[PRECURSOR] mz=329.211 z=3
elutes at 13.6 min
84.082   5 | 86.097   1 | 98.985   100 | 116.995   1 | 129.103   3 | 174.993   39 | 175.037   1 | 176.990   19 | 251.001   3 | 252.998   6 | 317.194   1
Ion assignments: 84.082 imm(K-NH3), 86.097 imm(L/I), 317.194 y3
Putative peptide: KVAKEIARA
Posterior probability: 0.60
Measured neutral mass: 984.611 Da

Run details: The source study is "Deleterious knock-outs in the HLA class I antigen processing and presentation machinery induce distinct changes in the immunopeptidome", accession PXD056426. Organism of origin: Homo sapiens. Experimental condition: strain: HAP1; material: cultured cells; extract: HLA class I immunopeptides (W6/32 immunoprecipitation). No protease digestion was performed before the peptides were measured. Spectra from Q Exactive HF, fragmentation method HCD.